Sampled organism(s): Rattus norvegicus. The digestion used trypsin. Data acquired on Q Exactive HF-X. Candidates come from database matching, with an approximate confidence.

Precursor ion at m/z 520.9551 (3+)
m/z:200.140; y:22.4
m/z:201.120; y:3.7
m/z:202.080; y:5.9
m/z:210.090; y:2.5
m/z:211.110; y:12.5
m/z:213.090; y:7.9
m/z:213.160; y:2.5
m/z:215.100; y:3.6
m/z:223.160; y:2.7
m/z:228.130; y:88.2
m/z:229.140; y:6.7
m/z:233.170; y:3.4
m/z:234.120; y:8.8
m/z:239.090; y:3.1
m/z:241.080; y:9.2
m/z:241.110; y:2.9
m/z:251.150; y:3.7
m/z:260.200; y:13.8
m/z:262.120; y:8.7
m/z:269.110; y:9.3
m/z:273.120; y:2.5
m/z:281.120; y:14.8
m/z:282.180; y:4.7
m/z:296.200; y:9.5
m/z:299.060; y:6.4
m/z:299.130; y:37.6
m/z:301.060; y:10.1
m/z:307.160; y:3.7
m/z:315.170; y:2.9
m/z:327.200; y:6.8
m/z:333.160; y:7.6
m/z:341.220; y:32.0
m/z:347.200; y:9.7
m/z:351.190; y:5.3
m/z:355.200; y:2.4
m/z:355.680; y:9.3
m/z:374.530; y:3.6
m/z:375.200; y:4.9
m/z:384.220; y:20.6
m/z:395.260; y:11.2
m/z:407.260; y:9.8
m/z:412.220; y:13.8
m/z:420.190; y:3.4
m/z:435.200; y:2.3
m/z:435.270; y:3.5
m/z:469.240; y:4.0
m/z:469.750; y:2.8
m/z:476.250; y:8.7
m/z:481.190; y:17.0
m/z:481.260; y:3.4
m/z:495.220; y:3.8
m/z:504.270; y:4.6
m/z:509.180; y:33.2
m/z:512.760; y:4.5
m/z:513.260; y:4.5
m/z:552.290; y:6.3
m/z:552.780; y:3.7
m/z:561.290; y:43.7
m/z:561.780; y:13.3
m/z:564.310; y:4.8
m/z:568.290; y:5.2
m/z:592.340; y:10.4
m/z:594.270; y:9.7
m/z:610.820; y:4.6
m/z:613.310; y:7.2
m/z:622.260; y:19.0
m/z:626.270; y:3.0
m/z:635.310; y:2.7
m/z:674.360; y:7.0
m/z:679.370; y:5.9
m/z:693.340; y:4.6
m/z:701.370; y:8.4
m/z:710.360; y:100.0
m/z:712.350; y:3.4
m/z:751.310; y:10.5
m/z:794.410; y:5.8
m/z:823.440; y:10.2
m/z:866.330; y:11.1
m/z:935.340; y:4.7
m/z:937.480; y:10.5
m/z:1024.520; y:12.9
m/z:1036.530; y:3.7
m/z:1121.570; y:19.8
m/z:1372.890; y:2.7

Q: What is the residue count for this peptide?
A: A total of 14 residues.

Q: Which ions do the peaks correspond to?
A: 200.140: a2 | 202.080: int. SN | 211.110: b2-NH3 | 213.160: int. LV | 228.130: b2 | 307.160: y5 2+ | 327.200: int. NLV | 341.220: b3 | 347.200: y3 | 355.680: y6 2+ | 412.220: y7 2+ | 435.200: int. PHEA | 469.240: y8 2+ | 476.250: y4 | 512.760: y9 2+ | 513.260: y9 2+ M+1 | 552.290: y10-H2O 2+ | 552.780: y10-NH3 2+ | 561.290: y10 2+ | 610.820: y11 2+ | 613.310: y5 | 693.340: y6-NH3 | 710.360: y6 | 823.440: y7 | 937.480: y8 | 1024.520: y9 | 1121.570: y10

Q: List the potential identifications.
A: INLVPSNLPHEATR
Confidence in the match: firm, 99%
Not ruled out: none

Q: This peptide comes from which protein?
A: Cytochrome P450 2E1 (Cyp2e1, P05182), residues 361 to 374.